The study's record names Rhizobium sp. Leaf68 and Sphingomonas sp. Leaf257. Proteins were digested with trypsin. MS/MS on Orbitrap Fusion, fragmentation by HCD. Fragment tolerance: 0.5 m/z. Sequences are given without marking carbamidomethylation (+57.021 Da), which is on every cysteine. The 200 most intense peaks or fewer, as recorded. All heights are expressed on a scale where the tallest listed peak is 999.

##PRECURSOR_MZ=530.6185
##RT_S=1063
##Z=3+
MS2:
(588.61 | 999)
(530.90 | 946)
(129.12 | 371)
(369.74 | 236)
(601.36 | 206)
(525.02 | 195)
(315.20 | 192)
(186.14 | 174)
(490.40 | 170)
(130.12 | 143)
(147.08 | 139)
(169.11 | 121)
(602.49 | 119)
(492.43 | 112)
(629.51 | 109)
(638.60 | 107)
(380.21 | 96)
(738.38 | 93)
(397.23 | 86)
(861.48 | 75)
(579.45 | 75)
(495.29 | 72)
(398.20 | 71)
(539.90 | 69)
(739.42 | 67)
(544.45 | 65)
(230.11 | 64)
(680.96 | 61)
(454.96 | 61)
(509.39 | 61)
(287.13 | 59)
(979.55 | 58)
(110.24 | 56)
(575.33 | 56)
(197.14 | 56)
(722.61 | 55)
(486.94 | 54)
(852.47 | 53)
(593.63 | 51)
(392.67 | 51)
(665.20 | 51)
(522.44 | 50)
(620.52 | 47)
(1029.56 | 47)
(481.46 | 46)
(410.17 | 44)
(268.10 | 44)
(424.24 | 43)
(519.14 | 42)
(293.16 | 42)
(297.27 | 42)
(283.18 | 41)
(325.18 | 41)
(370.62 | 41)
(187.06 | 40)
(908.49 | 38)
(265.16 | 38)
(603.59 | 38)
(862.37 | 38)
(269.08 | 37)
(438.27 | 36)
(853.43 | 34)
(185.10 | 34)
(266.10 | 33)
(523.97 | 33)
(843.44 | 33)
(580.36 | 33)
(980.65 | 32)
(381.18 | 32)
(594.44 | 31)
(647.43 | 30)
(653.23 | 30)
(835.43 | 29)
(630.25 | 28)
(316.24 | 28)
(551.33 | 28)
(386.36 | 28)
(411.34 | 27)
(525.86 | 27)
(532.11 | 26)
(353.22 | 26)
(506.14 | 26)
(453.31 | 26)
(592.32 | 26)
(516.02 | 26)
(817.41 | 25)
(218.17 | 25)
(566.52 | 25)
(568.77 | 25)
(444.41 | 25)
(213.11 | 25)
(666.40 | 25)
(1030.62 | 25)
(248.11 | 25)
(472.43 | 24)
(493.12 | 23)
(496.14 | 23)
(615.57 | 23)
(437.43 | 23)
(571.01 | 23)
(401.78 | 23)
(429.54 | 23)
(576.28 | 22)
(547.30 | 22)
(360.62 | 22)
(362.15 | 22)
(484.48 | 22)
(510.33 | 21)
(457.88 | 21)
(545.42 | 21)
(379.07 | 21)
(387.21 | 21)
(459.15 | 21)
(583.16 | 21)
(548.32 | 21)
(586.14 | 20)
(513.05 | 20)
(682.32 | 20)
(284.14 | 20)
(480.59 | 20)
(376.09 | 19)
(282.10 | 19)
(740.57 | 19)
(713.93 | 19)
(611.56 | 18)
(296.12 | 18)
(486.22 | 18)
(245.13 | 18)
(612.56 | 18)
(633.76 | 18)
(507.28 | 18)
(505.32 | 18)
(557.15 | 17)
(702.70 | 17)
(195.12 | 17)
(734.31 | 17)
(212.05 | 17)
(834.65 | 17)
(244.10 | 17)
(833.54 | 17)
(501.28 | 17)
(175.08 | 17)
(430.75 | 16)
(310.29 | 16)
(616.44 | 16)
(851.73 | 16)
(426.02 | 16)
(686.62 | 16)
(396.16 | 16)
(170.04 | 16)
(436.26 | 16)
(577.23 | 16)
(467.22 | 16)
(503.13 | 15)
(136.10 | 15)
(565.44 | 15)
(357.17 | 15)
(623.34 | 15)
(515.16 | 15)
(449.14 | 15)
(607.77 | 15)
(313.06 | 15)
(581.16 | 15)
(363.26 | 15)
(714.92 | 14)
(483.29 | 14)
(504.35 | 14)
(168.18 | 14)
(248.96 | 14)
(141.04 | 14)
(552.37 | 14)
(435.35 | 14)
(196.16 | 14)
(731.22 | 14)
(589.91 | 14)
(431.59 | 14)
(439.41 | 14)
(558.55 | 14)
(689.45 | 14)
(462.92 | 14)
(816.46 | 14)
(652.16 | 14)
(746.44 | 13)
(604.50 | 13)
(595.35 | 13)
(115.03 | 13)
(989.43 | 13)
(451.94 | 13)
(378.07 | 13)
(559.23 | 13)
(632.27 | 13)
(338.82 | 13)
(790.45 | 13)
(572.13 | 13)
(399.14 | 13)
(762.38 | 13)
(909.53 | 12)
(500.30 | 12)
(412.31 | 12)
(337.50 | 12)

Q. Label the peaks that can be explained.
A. y1-H2O at 129.12 | y1 at 147.08 | y2 at 218.17 | b2 at 230.11 | b3 at 287.13 | y3 at 315.20 | y8++ at 369.74 | b4-H2O at 397.23 | y11++ at 490.40 | y16+++ at 492.43 | y13++ at 588.61 | y7 at 601.36 | b14-H2O++ at 629.51 | b14++ at 638.60 | y8 at 738.38 | b9 at 852.47 | b9 isotope at 853.43 | y10 at 908.49 | y10 isotope at 909.53 | y11 at 979.55 | y11 isotope at 980.65

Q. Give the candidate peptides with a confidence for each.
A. DNGKPVAGLHGGTAPAK (firm)

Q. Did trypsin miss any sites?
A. No missed cleavages.

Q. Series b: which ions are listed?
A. b2, b3, b9 and b14.

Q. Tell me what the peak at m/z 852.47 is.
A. The signal at m/z 852.47 is annotated b9: the first 9 residues (DNGKPVAGL), charge 1+.

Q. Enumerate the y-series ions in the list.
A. y1, y2, y3, y7, y8, y10, y11, y13 and y16.